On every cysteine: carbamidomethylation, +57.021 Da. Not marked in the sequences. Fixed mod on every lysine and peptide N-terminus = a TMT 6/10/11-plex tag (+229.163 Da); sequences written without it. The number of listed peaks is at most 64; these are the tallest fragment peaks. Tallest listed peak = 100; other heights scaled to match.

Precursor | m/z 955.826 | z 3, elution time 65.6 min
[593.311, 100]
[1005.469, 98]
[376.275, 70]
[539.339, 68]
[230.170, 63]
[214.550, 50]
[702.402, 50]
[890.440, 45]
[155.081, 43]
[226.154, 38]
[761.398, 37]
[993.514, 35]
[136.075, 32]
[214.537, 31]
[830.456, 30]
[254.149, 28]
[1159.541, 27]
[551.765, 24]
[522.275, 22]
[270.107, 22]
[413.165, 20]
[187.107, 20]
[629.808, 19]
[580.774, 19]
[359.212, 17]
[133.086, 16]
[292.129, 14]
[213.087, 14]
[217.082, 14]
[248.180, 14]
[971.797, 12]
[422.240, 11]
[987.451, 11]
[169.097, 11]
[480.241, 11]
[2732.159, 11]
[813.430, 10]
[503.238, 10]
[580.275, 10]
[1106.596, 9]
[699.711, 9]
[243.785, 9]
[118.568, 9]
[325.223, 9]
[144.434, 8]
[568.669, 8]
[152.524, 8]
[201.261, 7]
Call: EYAPAEDPGVVSVSEIYQYYK (0.99)
Molecular formula: C127[13C]8H199N25[15N]2O41; Explained intensity: 73%; Bonds covered: 13 of 20; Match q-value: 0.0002; Order not shown by the fragments: P4-A5, P8-G9, V10-E15
Ions assigned:
  136.075 imm. Y
  155.081 internal PG
  169.097 internal AP
  187.107 internal VS
  213.087 internal DP
  217.082 internal SE
  230.170 intact tag
  254.149 internal PGV
  270.107 internal DPG
  292.129 internal YQ
  359.212 b1
  376.275 y1
  413.165 internal PAED
  522.275 b2
  539.339 y2
  593.311 b3
  702.402 y3
  761.398 b5
  813.430 y4-17
  830.456 y4
  890.440 b6
  987.451 b7-18
  993.514 y5
  1005.469 b7
  1106.596 y6
  1159.541 b9

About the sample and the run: Cleavage enzyme: trypsin.